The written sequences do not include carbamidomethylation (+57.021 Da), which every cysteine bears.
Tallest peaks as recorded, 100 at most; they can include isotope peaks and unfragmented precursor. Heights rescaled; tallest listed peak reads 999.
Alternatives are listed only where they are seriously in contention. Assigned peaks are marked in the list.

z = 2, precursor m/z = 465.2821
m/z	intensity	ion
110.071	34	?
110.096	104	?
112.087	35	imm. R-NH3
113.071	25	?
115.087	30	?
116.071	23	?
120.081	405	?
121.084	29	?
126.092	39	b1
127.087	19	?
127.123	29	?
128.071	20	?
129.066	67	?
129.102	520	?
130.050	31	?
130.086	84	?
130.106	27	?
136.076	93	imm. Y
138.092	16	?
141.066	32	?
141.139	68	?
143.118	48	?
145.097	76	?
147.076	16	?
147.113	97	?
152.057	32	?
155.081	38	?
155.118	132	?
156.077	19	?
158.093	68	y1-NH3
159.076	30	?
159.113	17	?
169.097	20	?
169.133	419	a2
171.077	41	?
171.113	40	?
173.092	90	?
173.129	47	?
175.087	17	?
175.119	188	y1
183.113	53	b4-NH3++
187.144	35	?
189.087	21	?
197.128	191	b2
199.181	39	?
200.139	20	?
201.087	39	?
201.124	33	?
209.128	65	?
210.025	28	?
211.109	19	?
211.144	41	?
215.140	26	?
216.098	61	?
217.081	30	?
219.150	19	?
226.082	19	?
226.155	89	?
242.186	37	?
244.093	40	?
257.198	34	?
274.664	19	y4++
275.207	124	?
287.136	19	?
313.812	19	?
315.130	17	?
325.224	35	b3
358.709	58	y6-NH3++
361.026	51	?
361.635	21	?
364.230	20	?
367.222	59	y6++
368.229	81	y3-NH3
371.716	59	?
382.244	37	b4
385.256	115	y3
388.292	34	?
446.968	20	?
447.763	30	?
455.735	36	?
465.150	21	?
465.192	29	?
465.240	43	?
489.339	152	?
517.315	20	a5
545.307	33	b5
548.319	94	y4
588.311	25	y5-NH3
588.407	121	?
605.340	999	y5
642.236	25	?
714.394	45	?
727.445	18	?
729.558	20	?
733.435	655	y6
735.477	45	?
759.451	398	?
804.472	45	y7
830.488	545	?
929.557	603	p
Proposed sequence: (+26)-VAKGYPLR - 0.75; else something unlisted - 0.25
Neutral mass: 928.550 Da

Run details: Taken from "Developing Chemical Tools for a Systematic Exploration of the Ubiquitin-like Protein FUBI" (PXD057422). The sample was taken from Homo sapiens. Sample details: strain: HEK293T; material: cell lysate pulldown; extract: neutravidin affinity pulldown. For digestion, trypsin was used. The instrument used was Orbitrap Exploris 480. Where isotope peaks gave a fragment's charge, it was converted to its singly charged m/z.